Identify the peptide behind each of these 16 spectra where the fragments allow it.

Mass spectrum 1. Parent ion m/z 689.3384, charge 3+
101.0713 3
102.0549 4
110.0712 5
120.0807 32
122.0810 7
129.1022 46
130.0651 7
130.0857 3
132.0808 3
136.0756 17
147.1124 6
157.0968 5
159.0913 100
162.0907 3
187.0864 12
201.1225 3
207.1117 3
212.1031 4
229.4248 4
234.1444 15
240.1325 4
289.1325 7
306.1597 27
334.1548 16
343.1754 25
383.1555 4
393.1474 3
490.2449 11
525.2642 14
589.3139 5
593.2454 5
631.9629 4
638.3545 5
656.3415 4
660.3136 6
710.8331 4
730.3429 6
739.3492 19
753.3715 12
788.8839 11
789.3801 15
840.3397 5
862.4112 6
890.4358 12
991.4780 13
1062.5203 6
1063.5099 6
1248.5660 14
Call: GVWFVGTAGEATHDIYQSK - 99%
Protein match: 23S rRNA (guanosine-2'-O-)-methyltransferase RlmB (rlmB, Q9KNY2); Taxon: Vibrio cholerae; Order not shown by the fragments: G1-V2, G9-E10, Y16-Q17
Matched peaks:
| m/z | ion |
|---|---|
| 101.0713 | imm Q |
| 102.0549 | imm E |
| 110.0712 | imm H |
| 120.0807 | imm F |
| 129.1022 | a2 |
| 130.0857 | y1-NH3 |
| 136.0756 | imm Y |
| 147.1124 | y1 |
| 157.0968 | b2 |
| 159.0913 | imm W |
| 234.1444 | y2 |
| 306.1597 | int. WF-CO |
| 334.1548 | int. WF |
| 343.1754 | b3 |
| 490.2449 | b4 |
| 525.2642 | y4 |
| 589.3139 | b5 |
| 638.3545 | y5 |
| 660.3136 | y12^2+ |
| 710.8331 | y13^2+ |
| 730.3429 | y14-H2O^2+ |
| 739.3492 | y14^2+ |
| 753.3715 | y6 |
| 788.8839 | y15^2+ |
| 789.3801 | y15^2+ isotope |
| 862.4112 | y16^2+ |
| 890.4358 | y7 |
| 991.4780 | y8 |
| 1062.5203 | y9 |
| 1248.5660 | y11 |

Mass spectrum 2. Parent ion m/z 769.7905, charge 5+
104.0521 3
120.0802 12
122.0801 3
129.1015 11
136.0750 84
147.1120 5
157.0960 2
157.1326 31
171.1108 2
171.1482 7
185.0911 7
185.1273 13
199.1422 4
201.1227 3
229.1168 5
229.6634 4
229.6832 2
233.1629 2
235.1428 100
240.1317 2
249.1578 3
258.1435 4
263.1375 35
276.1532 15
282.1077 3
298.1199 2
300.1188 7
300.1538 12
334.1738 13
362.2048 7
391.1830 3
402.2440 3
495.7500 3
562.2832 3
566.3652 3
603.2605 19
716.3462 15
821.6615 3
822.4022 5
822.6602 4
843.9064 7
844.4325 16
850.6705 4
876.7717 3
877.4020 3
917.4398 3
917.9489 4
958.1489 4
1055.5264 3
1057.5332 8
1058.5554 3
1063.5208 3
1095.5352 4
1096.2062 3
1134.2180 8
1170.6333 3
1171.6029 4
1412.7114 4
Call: YVAIDPSMVELSFEHKGDDISVLELNVKLPDDEK - 90%
Protein match: Cell division topological specificity factor (minE, Q9KQN7); Taxon: Vibrio cholerae; Order not shown by the fragments: Y1-V2, I4-D5, P6-M8, V9-E24, N26-V27, P30-D31
Matched peaks:
| m/z | ion |
|---|---|
| 104.0521 | imm M |
| 120.0802 | imm F |
| 129.1015 | y1-H2O |
| 136.0750 | imm Y |
| 147.1120 | y1 |
| 157.0960 | int. PS-CO |
| 157.1326 | int. AI-CO |
| 171.1108 | int. VA |
| 185.0911 | int. PS |
| 185.1273 | int. AI |
| 201.1227 | int. LS |
| 229.1168 | int. ID |
| 235.1428 | a2 |
| 258.1435 | y2-H2O |
| 263.1375 | b2 |
| 276.1532 | y2 |
| 282.1077 | int. DPS-H2O |
| 300.1188 | int. DPS |
| 300.1538 | int. AID |
| 334.1738 | b3 |
| 391.1830 | y3 |
| 562.2832 | b5 |
| 603.2605 | y5 |
| 716.3462 | y6 |
| 844.4325 | y7 |
| 877.4020 | b8 |
| 1055.5264 | y19-NH3^2+ |
| 1057.5332 | y9 |
| 1170.6333 | y10 |

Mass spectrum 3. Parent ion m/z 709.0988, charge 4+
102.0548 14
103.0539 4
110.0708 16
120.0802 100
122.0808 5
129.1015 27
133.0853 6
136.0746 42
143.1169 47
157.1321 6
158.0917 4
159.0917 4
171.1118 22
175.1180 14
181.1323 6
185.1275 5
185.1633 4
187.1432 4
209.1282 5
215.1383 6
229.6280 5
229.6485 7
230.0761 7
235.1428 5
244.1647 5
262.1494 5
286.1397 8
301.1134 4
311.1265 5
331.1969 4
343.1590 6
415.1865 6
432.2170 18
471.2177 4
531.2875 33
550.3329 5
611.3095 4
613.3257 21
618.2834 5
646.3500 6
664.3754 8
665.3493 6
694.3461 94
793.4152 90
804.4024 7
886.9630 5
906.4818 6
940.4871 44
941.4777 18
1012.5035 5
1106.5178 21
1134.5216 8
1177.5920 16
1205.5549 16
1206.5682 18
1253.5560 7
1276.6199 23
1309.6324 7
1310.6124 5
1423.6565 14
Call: AVDGLSYRDEVAFGIDNAFVYVQER - 90%
Protein match: DUF3466 family protein (VC_1485, Q9KRZ8); Taxon: Vibrio cholerae; Order not shown by the fragments: A1-V2, L5-E10, G14-A18, Q23-E24
Matched peaks:
| m/z | ion |
|---|---|
| 102.0548 | imm E |
| 120.0802 | imm F |
| 136.0746 | imm Y |
| 143.1169 | a2 |
| 158.0917 | y1-NH3 |
| 171.1118 | b2 |
| 175.1180 | y1 |
| 230.0761 | int. DN |
| 286.1397 | b3 |
| 301.1134 | int. DNA |
| 343.1590 | b4 |
| 415.1865 | y3-NH3 |
| 432.2170 | y3 |
| 531.2875 | y4 |
| 694.3461 | y5 |
| 793.4152 | y6 |
| 940.4871 | y7 |
| 1106.5178 | b10 |
| 1205.5549 | b11 |
| 1206.5682 | b11 isotope |
| 1276.6199 | b12 |
| 1423.6565 | b13 |

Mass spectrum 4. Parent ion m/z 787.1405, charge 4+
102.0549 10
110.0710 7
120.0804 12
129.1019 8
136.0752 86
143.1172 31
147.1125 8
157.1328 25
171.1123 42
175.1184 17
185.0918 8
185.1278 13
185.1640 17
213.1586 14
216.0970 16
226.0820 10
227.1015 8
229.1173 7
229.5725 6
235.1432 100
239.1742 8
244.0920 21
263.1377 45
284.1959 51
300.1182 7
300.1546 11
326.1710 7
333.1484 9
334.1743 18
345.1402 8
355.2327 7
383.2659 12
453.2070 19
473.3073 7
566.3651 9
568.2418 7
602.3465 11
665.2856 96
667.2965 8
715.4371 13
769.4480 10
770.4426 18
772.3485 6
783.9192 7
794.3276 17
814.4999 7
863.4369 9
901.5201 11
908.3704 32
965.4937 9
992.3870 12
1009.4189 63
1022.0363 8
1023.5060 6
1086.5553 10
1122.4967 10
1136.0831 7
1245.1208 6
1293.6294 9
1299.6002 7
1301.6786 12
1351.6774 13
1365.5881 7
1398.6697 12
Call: AVIVADEFGVITHSELVNEITNEPDYDR - 90%
Protein match: Thiol peroxidase (tpx, P0C6P9); Taxon: Vibrio cholerae; Order not shown by the fragments: A1-V2, A5-V17, N18-E19, P24-D25, Y26-D27
Matched peaks:
| m/z | ion |
|---|---|
| 102.0549 | imm E |
| 110.0710 | imm H |
| 120.0804 | imm F |
| 136.0752 | imm Y |
| 143.1172 | a2 |
| 171.1123 | b2 |
| 175.1184 | y1 |
| 185.1640 | int. VI-CO |
| 213.1586 | int. VI |
| 216.0970 | int. TN |
| 226.0820 | int. NE-H2O |
| 227.1015 | int. EP |
| 244.0920 | int. NE |
| 284.1959 | b3 |
| 333.1484 | y5^2+ |
| 345.1402 | int. TNE |
| 383.2659 | b4 |
| 453.2070 | y3 |
| 665.2856 | y5 |
| 794.3276 | y6 |
| 908.3704 | y7 |
| 992.3870 | y8-NH3 |
| 1009.4189 | y8 |
| 1122.4967 | y9 |
| 1365.5881 | y11 |

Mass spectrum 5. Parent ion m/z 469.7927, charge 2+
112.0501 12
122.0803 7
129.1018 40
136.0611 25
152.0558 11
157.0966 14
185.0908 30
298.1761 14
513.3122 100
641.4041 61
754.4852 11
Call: SPIKPLQR - 90%
Protein match: Phosphate transport regulator (VC_2441, Q9KPD1); Taxon: Vibrio cholerae; Order not shown by the fragments: S1-P2, P5-R8
Matched peaks:
| m/z | ion |
|---|---|
| 157.0966 | a2 |
| 185.0908 | b2 |
| 298.1761 | b3 |
| 513.3122 | y4 |
| 641.4041 | y5 |
| 754.4852 | y6 |

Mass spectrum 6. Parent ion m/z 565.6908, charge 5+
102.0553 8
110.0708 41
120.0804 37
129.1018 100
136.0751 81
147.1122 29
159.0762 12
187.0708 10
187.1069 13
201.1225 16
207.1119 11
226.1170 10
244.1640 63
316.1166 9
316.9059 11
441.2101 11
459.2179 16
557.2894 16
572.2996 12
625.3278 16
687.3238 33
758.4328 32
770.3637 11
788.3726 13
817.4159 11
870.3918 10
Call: KADGSIDTYSADKFVIATGSRPYHPK - 90%
Protein match: Soluble pyridine nucleotide transhydrogenase (sthA, P50529); Taxon: Vibrio cholerae; Order not shown by the fragments: K1-S5, S10-I16, A17-H24
Matched peaks:
| m/z | ion |
|---|---|
| 110.0708 | imm H |
| 120.0804 | imm F |
| 129.1018 | y1-H2O |
| 136.0751 | imm Y |
| 147.1122 | y1 |
| 159.0762 | int. SA |
| 187.0708 | int. AD |
| 201.1225 | int. SI |
| 244.1640 | y2 |
| 441.2101 | b5-H2O |
| 459.2179 | b5 |
| 557.2894 | y10^2+ |
| 572.2996 | b6 |
| 625.3278 | y17^3+ |
| 687.3238 | b7 |
| 770.3637 | b8-H2O |
| 788.3726 | b8 |

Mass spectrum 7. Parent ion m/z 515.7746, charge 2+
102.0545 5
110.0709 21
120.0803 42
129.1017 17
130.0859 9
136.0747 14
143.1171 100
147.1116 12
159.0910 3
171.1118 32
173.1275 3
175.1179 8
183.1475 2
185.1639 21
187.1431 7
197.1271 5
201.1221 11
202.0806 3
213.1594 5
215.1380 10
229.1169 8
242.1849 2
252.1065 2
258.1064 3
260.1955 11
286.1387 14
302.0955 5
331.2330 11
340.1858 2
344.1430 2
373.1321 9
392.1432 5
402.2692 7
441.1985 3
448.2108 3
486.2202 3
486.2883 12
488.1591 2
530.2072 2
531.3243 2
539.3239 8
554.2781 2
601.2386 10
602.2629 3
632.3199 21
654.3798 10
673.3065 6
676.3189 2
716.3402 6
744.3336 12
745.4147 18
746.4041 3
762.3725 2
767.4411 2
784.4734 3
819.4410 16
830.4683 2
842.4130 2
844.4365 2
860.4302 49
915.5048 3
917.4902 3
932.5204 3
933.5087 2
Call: GLDLDDAALK - 99%
Protein match: Sui1 family protein (VC_A0570, Q9KM19); Taxon: Vibrio cholerae; Order not shown by the fragments: G1-L2
Matched peaks:
| m/z | ion |
|---|---|
| 129.1017 | y1-H2O |
| 130.0859 | y1-NH3 |
| 143.1171 | a2 |
| 147.1116 | y1 |
| 171.1118 | b2 |
| 201.1221 | int. LD-CO |
| 229.1169 | int. LD |
| 242.1849 | y2-H2O |
| 258.1064 | int. DAA |
| 260.1955 | y2 |
| 286.1387 | b3 |
| 302.0955 | int. DDA |
| 331.2330 | y3 |
| 344.1430 | int. DLD |
| 373.1321 | int. DDAA |
| 402.2692 | y4 |
| 632.3199 | y6 |
| 842.4130 | y8-H2O |
| 860.4302 | y8 |

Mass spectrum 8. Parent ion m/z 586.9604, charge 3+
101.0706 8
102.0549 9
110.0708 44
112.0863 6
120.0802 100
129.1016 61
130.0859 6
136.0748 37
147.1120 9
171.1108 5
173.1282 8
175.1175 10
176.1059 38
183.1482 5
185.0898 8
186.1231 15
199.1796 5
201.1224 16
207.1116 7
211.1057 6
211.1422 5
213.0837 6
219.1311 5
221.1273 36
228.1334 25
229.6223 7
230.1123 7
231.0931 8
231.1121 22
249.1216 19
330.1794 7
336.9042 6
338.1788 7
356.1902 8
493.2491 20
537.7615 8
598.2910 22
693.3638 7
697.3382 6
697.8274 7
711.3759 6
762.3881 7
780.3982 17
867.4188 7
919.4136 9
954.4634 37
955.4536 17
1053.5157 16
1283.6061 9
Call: FTVQTEVSSSSIHHTV - 99%
Protein match: TIGR03899 family protein (VC_2557, Q9KP22); Taxon: Vibrio cholerae; Order not shown by the fragments: F1-T2, V3-Q4, T5-E6, S11-I12, T15-V16
Matched peaks:
| m/z | ion |
|---|---|
| 101.0706 | imm Q |
| 102.0549 | imm E |
| 110.0708 | imm H |
| 120.0802 | imm F |
| 201.1224 | y2-H2O |
| 219.1311 | y2 |
| 221.1273 | a2 |
| 228.1334 | int. VQ |
| 230.1123 | int. QT |
| 231.1121 | b2-H2O |
| 249.1216 | b2 |
| 330.1794 | b3-H2O |
| 338.1788 | y3-H2O |
| 356.1902 | y3 |
| 493.2491 | y4 |
| 693.3638 | y6 |
| 697.3382 | y13-H2O^2+ |
| 697.8274 | y13-NH3^2+ |
| 762.3881 | y7-H2O |
| 780.3982 | y7 |
| 867.4188 | y8 |
| 954.4634 | y9 |
| 1053.5157 | y10 |
| 1283.6061 | y12 |

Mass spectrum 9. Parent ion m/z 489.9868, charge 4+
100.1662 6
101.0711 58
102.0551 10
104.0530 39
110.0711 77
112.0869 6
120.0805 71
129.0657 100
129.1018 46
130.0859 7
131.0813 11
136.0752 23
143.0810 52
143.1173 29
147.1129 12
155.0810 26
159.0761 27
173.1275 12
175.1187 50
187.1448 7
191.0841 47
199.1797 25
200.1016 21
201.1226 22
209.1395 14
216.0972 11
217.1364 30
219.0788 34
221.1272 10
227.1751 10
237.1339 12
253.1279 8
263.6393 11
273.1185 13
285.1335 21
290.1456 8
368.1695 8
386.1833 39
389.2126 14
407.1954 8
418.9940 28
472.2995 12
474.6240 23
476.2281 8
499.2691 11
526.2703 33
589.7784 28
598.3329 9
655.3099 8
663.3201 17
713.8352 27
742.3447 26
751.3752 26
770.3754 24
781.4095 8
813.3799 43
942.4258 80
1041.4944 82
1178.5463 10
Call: AGASMITFHVEASEHVDR - 99%
Protein match: Ribulose-phosphate 3-epimerase (rpe, Q9KNV5); Taxon: Vibrio cholerae; Order not shown by the fragments: A1-G2, S4-M5
Matched peaks:
| m/z | ion |
|---|---|
| 101.0711 | a2 |
| 102.0551 | imm E |
| 104.0530 | imm M |
| 110.0711 | imm H |
| 112.0869 | imm R-NH3 |
| 120.0805 | imm F |
| 129.0657 | b2 |
| 131.0813 | int. AS-CO |
| 159.0761 | int. AS |
| 175.1187 | y1 |
| 191.0841 | int. SM-CO |
| 200.1016 | b3 |
| 209.1395 | int. HV-CO |
| 216.0972 | int. GAS |
| 219.0788 | int. SM |
| 237.1339 | int. HV |
| 263.6393 | y4^2+ |
| 273.1185 | y2-NH3 |
| 285.1335 | int. FH |
| 290.1456 | y2 |
| 368.1695 | int. TFH-H2O |
| 386.1833 | int. TFH |
| 389.2126 | y3 |
| 407.1954 | y7^2+ |
| 476.2281 | y12^3+ |
| 526.2703 | y4 |
| 589.7784 | y10^2+ |
| 655.3099 | y5 |
| 663.3201 | y11^2+ |
| 713.8352 | y12^2+ |
| 742.3447 | y6 |
| 770.3754 | y13^2+ |
| 813.3799 | y7 |
| 942.4258 | y8 |
| 1041.4944 | y9 |
| 1178.5463 | y10 |

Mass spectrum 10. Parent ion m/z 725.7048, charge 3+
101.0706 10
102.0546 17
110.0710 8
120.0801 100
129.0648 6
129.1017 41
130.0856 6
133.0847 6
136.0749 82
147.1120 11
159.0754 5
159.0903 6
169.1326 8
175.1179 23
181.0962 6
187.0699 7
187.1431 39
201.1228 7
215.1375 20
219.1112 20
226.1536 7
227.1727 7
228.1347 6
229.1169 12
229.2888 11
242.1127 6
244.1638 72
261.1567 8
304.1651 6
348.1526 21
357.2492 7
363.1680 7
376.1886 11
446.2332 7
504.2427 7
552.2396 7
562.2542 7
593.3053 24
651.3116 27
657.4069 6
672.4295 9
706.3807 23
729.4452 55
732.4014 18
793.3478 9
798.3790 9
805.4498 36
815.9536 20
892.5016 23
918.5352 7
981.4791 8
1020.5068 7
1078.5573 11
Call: FAEFGVFLDAGEYGTTLLPK - 99%
Protein match: S1 motif domain-containing protein (VC_1503, Q9KRY0); Taxon: Vibrio cholerae; Order not shown by the fragments: F1-A2, F4-G5, L8-A10, G11-E12, T15-L17
Matched peaks:
| m/z | ion |
|---|---|
| 101.0706 | int. AG-CO |
| 102.0546 | imm E |
| 120.0801 | imm F |
| 129.0648 | int. AG |
| 129.1017 | y1-H2O |
| 130.0856 | y1-NH3 |
| 136.0749 | imm Y |
| 147.1120 | y1 |
| 159.0754 | int. GT |
| 187.0699 | int. DA |
| 187.1431 | int. TL-CO |
| 201.1228 | int. LD-CO |
| 215.1375 | int. TL |
| 219.1112 | b2 |
| 226.1536 | y2-H2O |
| 227.1727 | int. LL |
| 229.1169 | int. LD |
| 244.1638 | y2 |
| 261.1567 | int. FL |
| 304.1651 | int. FGV |
| 348.1526 | b3 |
| 357.2492 | y3 |
| 552.2396 | b5 |
| 651.3116 | b6 |
| 672.4295 | y6 |
| 729.4452 | y7 |
| 798.3790 | b7 |
| 892.5016 | y8 |
| 1078.5573 | y10 |

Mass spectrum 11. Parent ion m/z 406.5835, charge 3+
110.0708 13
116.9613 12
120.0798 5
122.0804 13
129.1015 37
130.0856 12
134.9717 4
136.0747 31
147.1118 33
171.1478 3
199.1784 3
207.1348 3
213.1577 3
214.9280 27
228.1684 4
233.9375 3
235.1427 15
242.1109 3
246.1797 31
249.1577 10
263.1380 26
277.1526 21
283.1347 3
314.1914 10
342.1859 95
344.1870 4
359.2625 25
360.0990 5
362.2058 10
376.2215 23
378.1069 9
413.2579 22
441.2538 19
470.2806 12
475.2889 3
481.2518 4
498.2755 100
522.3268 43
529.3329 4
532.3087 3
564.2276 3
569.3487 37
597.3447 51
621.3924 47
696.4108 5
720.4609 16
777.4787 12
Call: RANVGVVYLVK - 99%
Protein match: Na(+)-translocating NADH-quinone reductase subunit C (nqrC, P0C6E0); Taxon: Vibrio cholerae; Order not shown by the fragments: R1-N3
Matched peaks:
| m/z | ion |
|---|---|
| 129.1015 | y1-H2O |
| 130.0856 | y1-NH3 |
| 136.0747 | imm Y |
| 147.1118 | y1 |
| 213.1577 | int. LV |
| 228.1684 | y2-H2O |
| 235.1427 | int. VY-CO |
| 246.1797 | y2 |
| 249.1577 | int. YL-CO |
| 263.1380 | int. VY |
| 277.1526 | int. YL |
| 314.1914 | a3 |
| 342.1859 | b3 |
| 359.2625 | y3 |
| 362.2058 | int. VVY |
| 376.2215 | int. VYL |
| 413.2579 | a4 |
| 441.2538 | b4 |
| 470.2806 | a5 |
| 475.2889 | int. VVYL |
| 481.2518 | b5-NH3 |
| 498.2755 | b5 |
| 522.3268 | y4 |
| 569.3487 | a6 |
| 597.3447 | b6 |
| 621.3924 | y5 |
| 696.4108 | b7 |
| 720.4609 | y6 |
| 777.4787 | y7 |

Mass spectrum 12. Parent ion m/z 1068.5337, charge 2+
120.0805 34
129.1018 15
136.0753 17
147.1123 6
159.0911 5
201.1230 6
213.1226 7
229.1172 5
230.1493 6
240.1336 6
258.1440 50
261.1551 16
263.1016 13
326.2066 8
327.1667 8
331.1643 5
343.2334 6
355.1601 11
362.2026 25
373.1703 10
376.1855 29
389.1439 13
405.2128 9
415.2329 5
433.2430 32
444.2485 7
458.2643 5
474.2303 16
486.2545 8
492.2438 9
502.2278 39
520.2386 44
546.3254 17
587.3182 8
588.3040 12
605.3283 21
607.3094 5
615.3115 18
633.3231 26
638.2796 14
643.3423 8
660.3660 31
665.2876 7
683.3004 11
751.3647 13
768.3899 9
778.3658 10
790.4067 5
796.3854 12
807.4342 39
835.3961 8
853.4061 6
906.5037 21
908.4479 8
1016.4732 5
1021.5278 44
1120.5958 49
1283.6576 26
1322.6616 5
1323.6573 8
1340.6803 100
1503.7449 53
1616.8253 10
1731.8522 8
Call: SGIFDLYGYVDVFNLATNK - 99%
Protein match: Outer membrane protein OmpK (VC_2305, Q9KPR1); Taxon: Vibrio cholerae; Order not shown by the fragments: S1-I3
Matched peaks:
| m/z | ion |
|---|---|
| 120.0805 | imm F |
| 129.1018 | y1-H2O |
| 136.0753 | imm Y |
| 147.1123 | y1 |
| 201.1230 | int. DL-CO |
| 229.1172 | int. DL |
| 230.1493 | a3 |
| 240.1336 | b3-H2O |
| 258.1440 | b3 |
| 261.1551 | y2 |
| 263.1016 | int. FD |
| 362.2026 | y3 |
| 376.1855 | int. IFD |
| 405.2128 | b4 |
| 415.2329 | y4-H2O |
| 433.2430 | y4 |
| 492.2438 | a5 |
| 502.2278 | b5-H2O |
| 520.2386 | b5 |
| 546.3254 | y5 |
| 605.3283 | a6 |
| 615.3115 | b6-H2O |
| 633.3231 | b6 |
| 643.3423 | y6-NH3 |
| 660.3660 | y6 |
| 768.3899 | a7 |
| 790.4067 | y7-NH3 |
| 796.3854 | b7 |
| 807.4342 | y7 |
| 835.3961 | b8-H2O |
| 853.4061 | b8 |
| 906.5037 | y8 |
| 1016.4732 | b9 |
| 1021.5278 | y9 |
| 1120.5958 | y10 |
| 1283.6576 | y11 |
| 1322.6616 | y12-H2O |
| 1323.6573 | y12-NH3 |
| 1340.6803 | y12 |
| 1503.7449 | y13 |
| 1616.8253 | y14 |
| 1731.8522 | y15 |

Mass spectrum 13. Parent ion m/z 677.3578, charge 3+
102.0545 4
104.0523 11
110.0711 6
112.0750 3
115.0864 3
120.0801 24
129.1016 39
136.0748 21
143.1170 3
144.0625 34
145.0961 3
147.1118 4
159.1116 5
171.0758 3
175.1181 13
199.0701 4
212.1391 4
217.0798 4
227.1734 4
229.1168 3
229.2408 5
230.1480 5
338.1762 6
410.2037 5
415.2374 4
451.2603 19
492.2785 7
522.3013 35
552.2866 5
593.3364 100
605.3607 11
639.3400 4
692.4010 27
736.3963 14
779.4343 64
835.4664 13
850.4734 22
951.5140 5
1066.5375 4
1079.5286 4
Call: TKYVLMVEDTASVAALYR - 98%
Protein match: Regulatory protein LuxO (luxO, A0A0H5VZM1); Taxon: Vibrio cholerae; Order not shown by the fragments: T1-K2, Y3-V4
Matched peaks:
| m/z | ion |
|---|---|
| 102.0545 | imm E |
| 104.0523 | imm M |
| 136.0748 | imm Y |
| 175.1181 | y1 |
| 199.0701 | int. DT-H2O |
| 212.1391 | b2-H2O |
| 217.0798 | int. DT |
| 229.1168 | int. VE |
| 230.1480 | b2 |
| 338.1762 | y2 |
| 451.2603 | y3 |
| 492.2785 | b4 |
| 522.3013 | y4 |
| 593.3364 | y5 |
| 605.3607 | b5 |
| 692.4010 | y6 |
| 736.3963 | b6 |
| 779.4343 | y7 |
| 835.4664 | b7 |
| 850.4734 | y8 |
| 951.5140 | y9 |
| 1066.5375 | y10 |
| 1079.5286 | b9 |

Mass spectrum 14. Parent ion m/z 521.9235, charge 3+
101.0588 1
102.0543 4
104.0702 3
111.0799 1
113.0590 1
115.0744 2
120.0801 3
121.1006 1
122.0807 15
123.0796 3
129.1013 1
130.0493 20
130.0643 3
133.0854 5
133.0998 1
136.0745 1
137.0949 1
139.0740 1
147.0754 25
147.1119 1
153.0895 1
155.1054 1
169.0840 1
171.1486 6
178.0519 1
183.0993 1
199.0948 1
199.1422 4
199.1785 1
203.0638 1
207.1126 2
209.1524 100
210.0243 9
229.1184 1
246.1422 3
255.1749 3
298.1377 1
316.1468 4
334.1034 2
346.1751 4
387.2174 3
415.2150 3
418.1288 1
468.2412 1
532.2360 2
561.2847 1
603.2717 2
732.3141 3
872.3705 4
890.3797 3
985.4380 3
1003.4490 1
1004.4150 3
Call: VVM(+15.99)GEAEGTLISDVQ - 99%
Protein match: Uridylate kinase (pyrH, Q9KPV4); Taxon: Vibrio cholerae; Order not shown by the fragments: G4-E5, G8-T9, I11-D13
Matched peaks:
| m/z | ion |
|---|---|
| 102.0543 | imm E |
| 130.0493 | y1-NH3 |
| 147.0754 | y1 |
| 171.1486 | a2 |
| 199.1422 | b2 |
| 229.1184 | y2-NH3 |
| 246.1422 | y2 |
| 298.1377 | int. ISD-H2O |
| 316.1468 | int. ISD |
| 334.1034 | int. M(+15.99)GE |
| 346.1751 | b3 |
| 415.2150 | int. ISDV |
| 468.2412 | b5-CH4SO |
| 532.2360 | b5 |
| 561.2847 | y5 |
| 603.2717 | b6 |
| 732.3141 | b7 |
| 872.3705 | b9-H2O |
| 890.3797 | b9 |

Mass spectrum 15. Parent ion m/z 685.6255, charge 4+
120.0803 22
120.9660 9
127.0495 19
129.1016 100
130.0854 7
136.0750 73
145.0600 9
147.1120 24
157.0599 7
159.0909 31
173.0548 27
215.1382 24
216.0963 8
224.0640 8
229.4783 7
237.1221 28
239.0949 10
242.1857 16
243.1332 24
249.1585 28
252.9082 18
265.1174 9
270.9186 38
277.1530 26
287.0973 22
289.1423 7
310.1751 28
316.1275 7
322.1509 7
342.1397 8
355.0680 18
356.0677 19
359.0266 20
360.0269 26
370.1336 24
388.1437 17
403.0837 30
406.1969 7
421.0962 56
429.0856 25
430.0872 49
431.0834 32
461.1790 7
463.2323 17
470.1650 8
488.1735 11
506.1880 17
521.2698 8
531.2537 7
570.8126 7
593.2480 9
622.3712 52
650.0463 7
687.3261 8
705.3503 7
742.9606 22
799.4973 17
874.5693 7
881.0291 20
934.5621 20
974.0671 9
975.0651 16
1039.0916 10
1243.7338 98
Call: unidentified

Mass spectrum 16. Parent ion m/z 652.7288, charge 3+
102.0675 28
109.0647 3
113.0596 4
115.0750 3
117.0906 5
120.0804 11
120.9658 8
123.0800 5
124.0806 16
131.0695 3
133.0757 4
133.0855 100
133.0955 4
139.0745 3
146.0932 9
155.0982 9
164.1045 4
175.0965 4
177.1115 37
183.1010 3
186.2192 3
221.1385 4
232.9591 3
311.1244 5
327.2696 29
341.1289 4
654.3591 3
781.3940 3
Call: not identified

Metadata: The sample derives from Vibrio cholerae O1 biovar El Tor str. N16961. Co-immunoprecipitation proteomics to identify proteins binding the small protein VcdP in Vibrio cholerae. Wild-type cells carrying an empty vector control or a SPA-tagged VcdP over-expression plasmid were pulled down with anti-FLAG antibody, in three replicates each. Anti-FLAG co-immunoprecipitation from mid-log LB cultures; SP3 cleanup, reduction, alkylation, trypsin digestion; nanoLC on Acclaim PepMap C18 (50 cm) coupled to Q Exactive Plus; Proteome Discoverer SequestHT search. Sample details: material: cell lysate immunoprecipitate; genotype: wild type with empty vector control; treatment: anti-FLAG pull-down; medium: LB; time: mid-log phase. Peptides were generated by digestion with trypsin. MS instrument: Q Exactive Plus | fragmentation: HCD.